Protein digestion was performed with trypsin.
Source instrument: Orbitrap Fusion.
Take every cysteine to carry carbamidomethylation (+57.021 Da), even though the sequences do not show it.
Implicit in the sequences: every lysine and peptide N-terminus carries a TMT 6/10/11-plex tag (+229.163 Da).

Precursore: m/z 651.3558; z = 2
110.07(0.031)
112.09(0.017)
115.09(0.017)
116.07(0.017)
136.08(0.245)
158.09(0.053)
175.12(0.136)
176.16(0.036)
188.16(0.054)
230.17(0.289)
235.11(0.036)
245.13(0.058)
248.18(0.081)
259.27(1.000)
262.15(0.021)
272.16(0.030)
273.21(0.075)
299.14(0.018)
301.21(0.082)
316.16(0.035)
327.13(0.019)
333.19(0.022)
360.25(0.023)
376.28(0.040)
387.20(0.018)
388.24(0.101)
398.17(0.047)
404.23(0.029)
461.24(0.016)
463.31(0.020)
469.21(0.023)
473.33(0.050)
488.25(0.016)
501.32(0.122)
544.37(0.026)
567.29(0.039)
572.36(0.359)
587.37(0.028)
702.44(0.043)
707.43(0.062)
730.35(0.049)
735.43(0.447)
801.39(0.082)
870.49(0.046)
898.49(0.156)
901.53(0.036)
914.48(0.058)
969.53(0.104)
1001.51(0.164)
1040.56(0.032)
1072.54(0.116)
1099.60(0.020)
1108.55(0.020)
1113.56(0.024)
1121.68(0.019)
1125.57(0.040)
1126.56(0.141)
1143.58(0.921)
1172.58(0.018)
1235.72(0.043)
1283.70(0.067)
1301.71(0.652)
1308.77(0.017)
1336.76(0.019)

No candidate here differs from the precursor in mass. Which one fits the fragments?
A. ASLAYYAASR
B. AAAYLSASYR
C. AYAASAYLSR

A, which is ASLAYYAASR. Count the b and y ions that match: 17 for A, 3 for B and 5 for C.

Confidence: confident, 99%
Fragment ions: 1301.71 (prec), 735.43 (b5), 572.36 (b4), 230.17 (intact tag), 136.08 (imm Y), 1001.51 (y9), 898.49 (b6), 175.12 (y1), 501.32 (b3), 969.53 (b7), 388.24 (b2), 301.21 (b1), 801.39 (y7), 273.21 (a1), 707.43 (a5), 245.13 (y2-NH3), 914.48 (y8), 158.09 (y1-NH3), 473.33 (a3), 730.35 (y6), 398.17 (int AYY), 870.49 (a6), 567.29 (y5), 316.16 (y3-NH3), 1040.56 (b8), 272.16 (int SLA), 404.23 (y4), 544.37 (a4), 469.21 (int AYYA), 360.25 (a2), 333.19 (y3), 262.15 (y2), 387.20 (y4-NH3), 112.09 (imm R-NH3)